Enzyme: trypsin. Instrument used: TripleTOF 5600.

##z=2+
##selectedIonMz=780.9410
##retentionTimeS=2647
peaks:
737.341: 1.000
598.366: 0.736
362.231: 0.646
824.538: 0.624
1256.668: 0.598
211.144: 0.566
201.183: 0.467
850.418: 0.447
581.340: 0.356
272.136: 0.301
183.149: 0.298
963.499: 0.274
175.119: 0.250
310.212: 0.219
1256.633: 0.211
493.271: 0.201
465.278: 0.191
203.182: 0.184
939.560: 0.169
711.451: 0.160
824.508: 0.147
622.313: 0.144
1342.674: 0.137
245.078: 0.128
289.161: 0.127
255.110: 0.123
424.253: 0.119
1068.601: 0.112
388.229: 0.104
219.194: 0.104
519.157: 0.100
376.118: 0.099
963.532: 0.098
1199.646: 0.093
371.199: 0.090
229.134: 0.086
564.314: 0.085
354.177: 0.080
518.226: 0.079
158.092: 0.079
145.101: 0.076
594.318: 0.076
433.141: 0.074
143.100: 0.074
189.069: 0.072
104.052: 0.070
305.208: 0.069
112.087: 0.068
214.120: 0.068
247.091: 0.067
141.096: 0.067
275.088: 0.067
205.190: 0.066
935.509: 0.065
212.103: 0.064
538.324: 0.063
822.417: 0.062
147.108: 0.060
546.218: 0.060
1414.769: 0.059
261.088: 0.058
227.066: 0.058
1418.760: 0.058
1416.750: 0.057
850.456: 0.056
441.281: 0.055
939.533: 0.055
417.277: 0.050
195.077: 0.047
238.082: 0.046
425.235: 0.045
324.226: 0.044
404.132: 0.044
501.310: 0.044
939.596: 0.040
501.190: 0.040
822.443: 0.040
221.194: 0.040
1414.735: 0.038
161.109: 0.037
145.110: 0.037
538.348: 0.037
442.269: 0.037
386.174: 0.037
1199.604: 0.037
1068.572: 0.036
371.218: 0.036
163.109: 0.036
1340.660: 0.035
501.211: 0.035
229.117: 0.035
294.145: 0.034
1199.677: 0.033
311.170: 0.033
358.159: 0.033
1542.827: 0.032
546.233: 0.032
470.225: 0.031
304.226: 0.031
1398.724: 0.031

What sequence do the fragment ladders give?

Precursor m/z 780.9410 at 2+ works out to 1559.867 Da neutral mass.

Here is the y series, read from the C-terminus and starting from water plus a proton (19.018):
y1 175.119: +156.101 = R
y2 289.161: +114.042 = N
y3 388.229: +99.068 = V
y4 501.310: +113.081 = L/I
y5 598.366: +97.056 = P
y6 711.451: +113.085 = L/I
y7 824.538: +113.087 = L/I
y8 939.560: +115.022 = D
y9 1068.601: +129.041 = E
y10 1199.646: +131.045 = M
Intact peptide (MH+) less the final y ion: 361.23 = G with the terminal +304.21

The b series goes from the N-terminus, and its starting value is a proton (1.007):
b1 362.231: +361.224 = G with the terminal +304.21
b2 493.271: +131.040 = M
b3 622.313: +129.042 = E
b4 737.341: +115.028 = D
b5 850.418: +113.077 = L/I
b6 963.499: +113.081 = L/I

It matches [+304.2054]-GMEDLIPLVNR, which is 1559.865 Da by calculation. These steps cannot tell L from I.

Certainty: 99%
Peaks accounted for: 104.052 immonium M, 112.087 immonium R-17, 158.092 y1-17, 175.119 y1, 183.149 int(IP-28), 211.144 int(IP), 214.120 int(VN), 227.066 int(ED-18), 229.117 int(DL), 245.078 int(ED), 261.088 int(ME), 272.136 y2-17, 289.161 y2, 310.212 int(PLV), 324.226 int(LIP), 358.159 int(EDL), 362.231 b1, 371.199 y3-17, 376.118 int(MED), 388.229 y3, 424.253 int(PLVN), 465.278 a2, 493.271 b2, 501.310 y4, 581.340 y5-17, 594.318 a3, 598.366 y5, 622.313 b3, 711.451 y6, 737.341 b4, 824.538 y7, 850.418 b5, 935.509 a6, 939.560 y8, 963.499 b6, 1068.601 y9, 1199.646 y10